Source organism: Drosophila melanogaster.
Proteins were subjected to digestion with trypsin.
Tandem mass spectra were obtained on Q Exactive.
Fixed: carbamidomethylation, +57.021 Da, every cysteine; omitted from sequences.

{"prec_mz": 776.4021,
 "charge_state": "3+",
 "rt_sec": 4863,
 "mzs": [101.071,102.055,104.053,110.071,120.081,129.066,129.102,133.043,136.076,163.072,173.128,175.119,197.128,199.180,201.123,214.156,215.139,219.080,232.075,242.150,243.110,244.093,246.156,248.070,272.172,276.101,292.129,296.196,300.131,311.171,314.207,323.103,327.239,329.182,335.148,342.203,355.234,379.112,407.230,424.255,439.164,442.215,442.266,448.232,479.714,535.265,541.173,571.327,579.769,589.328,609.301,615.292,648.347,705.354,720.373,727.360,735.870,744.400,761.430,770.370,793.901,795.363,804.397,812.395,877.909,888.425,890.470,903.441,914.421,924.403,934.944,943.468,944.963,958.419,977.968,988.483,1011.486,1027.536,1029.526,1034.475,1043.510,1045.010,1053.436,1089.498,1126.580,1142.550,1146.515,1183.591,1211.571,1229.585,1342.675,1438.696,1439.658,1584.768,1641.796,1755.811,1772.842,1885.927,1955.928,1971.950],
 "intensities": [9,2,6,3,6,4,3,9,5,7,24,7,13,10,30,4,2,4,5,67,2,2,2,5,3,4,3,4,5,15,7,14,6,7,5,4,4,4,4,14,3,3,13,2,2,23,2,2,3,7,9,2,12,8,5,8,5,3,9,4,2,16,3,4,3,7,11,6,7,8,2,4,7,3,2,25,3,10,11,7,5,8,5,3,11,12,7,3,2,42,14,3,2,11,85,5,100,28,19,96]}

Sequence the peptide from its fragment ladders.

Charge 3+ and m/z 776.4021 put the neutral mass of the precursor at 2326.184 Da.

y ions read from the C-terminal end; the starting point is water plus a proton (19.018):
y1 175.119: +156.101 = R
y2 335.148: +160.029 = C(+57.02)
y3 448.232: +113.084 = L/I
y4 535.265: +87.033 = S
y5 648.347: +113.082 = L/I
y6 761.430: +113.083 = L/I
y7 890.470: +129.040 = E
y8 1027.536: +137.066 = H
y9 1142.550: +115.014 = D
y10 1229.585: +87.035 = S
y11 1342.675: +113.090 = L/I
y13 1584.768: +242.093 = a gap that could be N + Q
y14 1641.796: +57.028 = G
y15 1772.842: +131.046 = M
y16 1885.927: +113.085 = L/I
From the final y ion to the full peptide (MH+): 441.26 = a stretch that the mass alone does not identify

From the N-terminus, the b series, with one proton (1.007) as its origin:
b 129.066: +128.059 = a gap that could be Q, or A + G
b 242.150: +113.084 = L/I
b 355.234: +113.084 = L/I
b 442.266: +87.032 = S

What the steps support is {128.059}LLSLMG{242.093}LSDHELLSLCR; they leave the rest open. L stands for leucine or isoleucine, which have the same mass.

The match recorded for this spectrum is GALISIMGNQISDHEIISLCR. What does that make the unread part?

The gap of 128.059 is GA, calculated 128.059.
The gap of 242.093 is NQ, calculated 242.102.
Total: 2326.177 Da calculated, 2326.184 Da from the precursor.

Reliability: confident, 99%
Assigned peaks:
y1 175.12
y2 335.15
y3 448.23
y4 535.27
y5 648.35
y6 761.43
y7 890.47
y8 1027.54
y9 1142.55
y10 1229.59
y10²⁺ 615.29
y11 1342.68
y12²⁺ 735.87
y13 1584.77
y14 1641.80
y15 1772.84
y16 1885.93
y16²⁺ 943.47
y18²⁺ 1043.51
b2 129.07
b3 242.15
b4 355.23
b5 442.27
y6-NH3 744.40
y10-H2O 1211.57
y12-NH3²⁺ 727.36
y14-H2O²⁺ 812.40
y15-NH3 1755.81
y15-H2O²⁺ 877.91
y16-NH3²⁺ 934.94
y17-NH3 1955.93
y17-H2O²⁺ 977.97
y20-H2O²⁺ 1126.58
b5-H2O 424.26
a2 101.07
a3 214.16
a4 327.24
int NQ 243.11
int GNQ 300.13
int QIS-H2O 311.17
int QIS 329.18
imm E 102.06
imm M 104.05
imm H 110.07
imm C(cam) 133.04
Further peaks fit a co-eluting peptide: TVIQFMYQM[Oxidation]ACSG (2+, m/z 776.34): y2 163.07, b2 201.12, b3 314.21, y3 323.10, y5 541.17, b6 720.37